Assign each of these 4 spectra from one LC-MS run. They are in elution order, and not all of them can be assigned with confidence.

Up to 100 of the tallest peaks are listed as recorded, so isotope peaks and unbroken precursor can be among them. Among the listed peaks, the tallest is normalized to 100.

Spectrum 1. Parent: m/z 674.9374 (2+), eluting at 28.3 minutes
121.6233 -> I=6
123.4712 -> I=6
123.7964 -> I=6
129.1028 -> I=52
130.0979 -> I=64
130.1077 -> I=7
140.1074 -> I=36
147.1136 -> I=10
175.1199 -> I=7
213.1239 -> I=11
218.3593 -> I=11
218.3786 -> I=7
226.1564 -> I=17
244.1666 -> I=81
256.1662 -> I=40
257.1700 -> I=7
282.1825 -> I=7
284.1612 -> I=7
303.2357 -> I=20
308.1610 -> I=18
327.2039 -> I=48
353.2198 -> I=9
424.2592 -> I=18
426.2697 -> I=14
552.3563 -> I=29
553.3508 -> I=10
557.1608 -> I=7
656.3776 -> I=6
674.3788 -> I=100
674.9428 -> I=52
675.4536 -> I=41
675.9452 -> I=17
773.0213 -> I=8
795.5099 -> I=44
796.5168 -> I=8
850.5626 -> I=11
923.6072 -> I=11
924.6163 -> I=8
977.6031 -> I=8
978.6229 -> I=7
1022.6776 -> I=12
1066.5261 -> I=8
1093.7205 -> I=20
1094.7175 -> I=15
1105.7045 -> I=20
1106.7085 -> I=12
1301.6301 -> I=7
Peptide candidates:
  AK[Propionyl]AVKPK[Propionyl]AAKPK: 0.55
  AK[Propionyl]AVKPKAAK[Propionyl]PK: 0.30
The doubt is over which residue is modified.
Peak annotations (first sequence):
- 147.1136: y1+
- 244.1666: y2+
- 795.5099: y7+
- 923.6072: y8+
- 1022.6776: y9+
- 1093.7205: y10+
- 256.1662: b2+
- 327.2039: b3+
- 426.2697: b4+
- 977.6031: b9+
- 1105.7045: b10+
- 553.3508: b10++
- 129.1028: y1-H2O+
- 226.1564: y2-H2O+
- 674.9428: p++
- 282.1825: internal PK[Propionyl]
- 353.2198: internal PK[Propionyl]A
- 424.2592: internal PK[Propionyl]AA
- 552.3563: internal PK[Propionyl]AAK
- 130.1077: y1-H2O+ 13C
- 257.1700: b2+ 13C
- 796.5168: y7+ 13C
- 924.6163: y8+ 13C
- 1094.7175: y10+ 13C
- 1106.7085: b10+ 13C

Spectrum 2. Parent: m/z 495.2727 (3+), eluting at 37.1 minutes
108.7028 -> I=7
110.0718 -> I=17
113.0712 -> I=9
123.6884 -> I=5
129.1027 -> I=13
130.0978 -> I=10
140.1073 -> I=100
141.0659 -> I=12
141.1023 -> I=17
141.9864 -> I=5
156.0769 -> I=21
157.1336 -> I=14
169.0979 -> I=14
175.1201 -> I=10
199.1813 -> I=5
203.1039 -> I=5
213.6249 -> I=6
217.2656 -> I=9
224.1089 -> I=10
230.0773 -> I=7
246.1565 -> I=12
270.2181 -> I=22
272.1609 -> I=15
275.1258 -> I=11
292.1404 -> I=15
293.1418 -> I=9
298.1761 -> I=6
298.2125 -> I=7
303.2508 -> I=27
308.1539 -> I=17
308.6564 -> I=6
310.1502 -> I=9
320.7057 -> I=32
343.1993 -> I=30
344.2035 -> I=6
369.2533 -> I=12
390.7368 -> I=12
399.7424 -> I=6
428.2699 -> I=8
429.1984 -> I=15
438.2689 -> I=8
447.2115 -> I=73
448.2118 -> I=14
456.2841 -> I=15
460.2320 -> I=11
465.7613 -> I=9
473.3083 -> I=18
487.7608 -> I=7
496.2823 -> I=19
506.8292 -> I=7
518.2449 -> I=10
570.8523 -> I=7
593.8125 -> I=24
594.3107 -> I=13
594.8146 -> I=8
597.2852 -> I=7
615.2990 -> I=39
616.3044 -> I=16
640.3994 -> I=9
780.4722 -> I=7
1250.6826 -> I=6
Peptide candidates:
  SK[Propionyl]ALK[Propionyl]ASAPAPGHH: 0.65
  other: 0.35
Peak annotations:
- 156.0769: y1+
- 447.2115: y4+
- 224.1089: y4++
- 518.2449: y5+
- 615.2990: y6+
- 308.1539: y6++
- 272.1609: b2+
- 343.1993: b3+
- 456.2841: b4+
- 640.3994: b5+
- 320.7057: b5++
- 399.7424: b7++
- 275.1258: y2-H2O+
- 429.1984: y4-H2O+
- 438.2689: b4-H2O+
- 780.4722: b7-H2O+
- 390.7368: b7-H2O++
- 292.1404: internal PGH
- 369.2533: internal K[Propionyl]AL
- 460.2320: internal PAPGH
- 110.0718: Imm-H
- 308.6564: y6++ 13C
- 344.2035: b3+ 13C
- 448.2118: y4+ 13C
- 616.3044: y6+ 13C

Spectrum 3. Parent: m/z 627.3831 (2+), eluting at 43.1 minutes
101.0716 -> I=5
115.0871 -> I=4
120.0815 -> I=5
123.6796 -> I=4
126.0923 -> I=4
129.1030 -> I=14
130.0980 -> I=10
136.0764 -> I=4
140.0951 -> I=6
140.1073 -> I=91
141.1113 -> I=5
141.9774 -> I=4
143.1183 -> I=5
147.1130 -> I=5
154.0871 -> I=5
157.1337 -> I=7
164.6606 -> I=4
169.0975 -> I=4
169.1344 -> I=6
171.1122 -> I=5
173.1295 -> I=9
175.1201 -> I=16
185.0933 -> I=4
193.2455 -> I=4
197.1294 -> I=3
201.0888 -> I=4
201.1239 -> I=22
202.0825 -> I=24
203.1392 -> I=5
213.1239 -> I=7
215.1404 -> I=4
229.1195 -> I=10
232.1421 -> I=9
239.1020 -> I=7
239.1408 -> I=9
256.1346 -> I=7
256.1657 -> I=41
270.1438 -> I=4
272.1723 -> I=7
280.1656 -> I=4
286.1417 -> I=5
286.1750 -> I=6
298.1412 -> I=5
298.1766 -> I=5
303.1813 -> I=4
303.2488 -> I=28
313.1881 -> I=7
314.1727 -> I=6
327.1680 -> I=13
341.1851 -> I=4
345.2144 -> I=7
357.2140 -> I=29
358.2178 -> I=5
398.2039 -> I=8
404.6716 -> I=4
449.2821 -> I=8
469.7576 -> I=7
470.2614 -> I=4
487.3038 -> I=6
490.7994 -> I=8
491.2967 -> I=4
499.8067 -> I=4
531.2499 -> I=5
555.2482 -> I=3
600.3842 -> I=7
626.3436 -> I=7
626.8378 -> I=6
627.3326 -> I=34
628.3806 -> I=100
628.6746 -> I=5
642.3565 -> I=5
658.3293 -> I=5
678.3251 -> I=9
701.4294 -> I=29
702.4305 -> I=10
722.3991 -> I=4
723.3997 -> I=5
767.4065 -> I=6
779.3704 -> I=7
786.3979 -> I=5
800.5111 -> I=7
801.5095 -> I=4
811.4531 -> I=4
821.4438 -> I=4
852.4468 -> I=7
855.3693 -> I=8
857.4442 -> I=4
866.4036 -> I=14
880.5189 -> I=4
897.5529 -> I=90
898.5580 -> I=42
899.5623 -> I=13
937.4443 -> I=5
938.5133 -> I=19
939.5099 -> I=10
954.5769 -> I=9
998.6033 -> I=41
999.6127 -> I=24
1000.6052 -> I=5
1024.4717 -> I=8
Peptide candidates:
  AK[Propionyl]TPVTLK[Propionyl]QR: 0.90
PTMs: propionylation on K2 and propionylation on K8
Calculated monoisotopic mass: 1252.7503 Da
Intensity explained: 36%
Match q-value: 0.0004
Taxon: Homo sapiens
Order not fixed by the main ion series: A1-K2
Peak annotations:
- 175.1201: y1+
- 303.1813: y2+
- 487.3038: y3+
- 600.3842: y4+
- 701.4294: y5+
- 800.5111: y6+
- 897.5529: y7+
- 449.2821: y7++
- 998.6033: y8+
- 499.8067: y8++
- 256.1657: b2+
- 357.2140: b3+
- 880.5189: y7-NH3+
- 490.7994: y8-H2O++
- 239.1408: b2-NH3+
- 280.1656: internal TPV-H2O
- 298.1766: internal TPV
- 101.0716: Imm-Q
- 358.2178: b3+ 13C
- 491.2967: y8-H2O++ 13C
- 702.4305: y5+ 13C
- 801.5095: y6+ 13C
- 898.5580: y7+ 13C
- 899.5623: y7+ 13C2
- 999.6127: y8+ 13C

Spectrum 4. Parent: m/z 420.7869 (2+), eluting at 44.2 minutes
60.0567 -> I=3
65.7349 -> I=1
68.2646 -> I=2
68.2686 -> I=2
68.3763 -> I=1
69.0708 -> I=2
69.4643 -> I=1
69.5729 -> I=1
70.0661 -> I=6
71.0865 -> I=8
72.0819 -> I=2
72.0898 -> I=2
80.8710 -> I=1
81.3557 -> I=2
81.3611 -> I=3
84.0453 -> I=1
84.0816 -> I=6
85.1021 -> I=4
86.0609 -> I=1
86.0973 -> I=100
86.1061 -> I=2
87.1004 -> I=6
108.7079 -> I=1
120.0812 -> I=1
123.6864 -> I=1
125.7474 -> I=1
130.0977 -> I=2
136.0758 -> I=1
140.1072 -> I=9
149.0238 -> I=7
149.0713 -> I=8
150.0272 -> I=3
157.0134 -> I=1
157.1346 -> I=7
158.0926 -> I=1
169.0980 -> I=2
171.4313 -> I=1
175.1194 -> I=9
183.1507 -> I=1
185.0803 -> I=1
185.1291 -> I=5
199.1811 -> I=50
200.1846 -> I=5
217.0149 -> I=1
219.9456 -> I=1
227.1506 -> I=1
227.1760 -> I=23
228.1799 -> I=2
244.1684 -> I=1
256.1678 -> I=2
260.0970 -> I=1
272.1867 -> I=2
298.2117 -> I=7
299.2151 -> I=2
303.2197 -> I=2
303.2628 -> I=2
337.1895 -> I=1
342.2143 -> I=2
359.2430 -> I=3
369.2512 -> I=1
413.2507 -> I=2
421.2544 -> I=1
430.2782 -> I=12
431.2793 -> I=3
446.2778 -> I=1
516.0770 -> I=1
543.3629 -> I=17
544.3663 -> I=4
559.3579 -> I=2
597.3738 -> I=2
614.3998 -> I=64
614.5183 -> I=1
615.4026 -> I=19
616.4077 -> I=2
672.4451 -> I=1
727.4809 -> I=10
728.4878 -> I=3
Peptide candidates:
  ILALAK[Propionyl]R: 0.90
PTMs: propionylation on K6
Calculated monoisotopic mass: 839.5593 Da
Intensity explained: 77%
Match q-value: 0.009
Taxon: Homo sapiens
Order not fixed by the main ion series: none
Peak annotations:
- 175.1194: y1+
- 359.2430: y2+
- 430.2782: y3+
- 543.3629: y4+
- 272.1867: y4++
- 614.3998: y5+
- 727.4809: y6+
- 227.1760: b2+
- 298.2117: b3+
- 158.0926: y1-NH3+
- 342.2143: y2-NH3+
- 413.2507: y3-NH3+
- 597.3738: y5-NH3+
- 199.1811: a2+
- 157.1346: internal LA-CO
- 185.1291: internal LA
- 256.1678: internal AK[Propionyl]
- 369.2512: internal LAK[Propionyl]
- 86.0973: Imm-L/I
- 87.1004: Imm-L/I 13C
- 200.1846: a2+ 13C
- 228.1799: b2+ 13C
- 299.2151: b3+ 13C
- 431.2793: y3+ 13C
- 544.3663: y4+ 13C
- 615.4026: y5+ 13C
- 616.4077: y5+ 13C2
- 728.4878: y6+ 13C

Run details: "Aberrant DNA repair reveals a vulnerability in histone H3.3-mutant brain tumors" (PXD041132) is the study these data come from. Taxonomy: Homo sapiens. Total extracts run on SDS-PAGE; histone and SNAP-H3.3 bands excised, propionylated, trypsin digested, C8 StageTip cleaned; C18 nanoLC 50-min gradient, Q Exactive HF DDA top10. Sample details: run type: blank. For digestion, trypsin was used. The mass spectrometer used was Q Exactive HF, with HCD as the fragmentation method.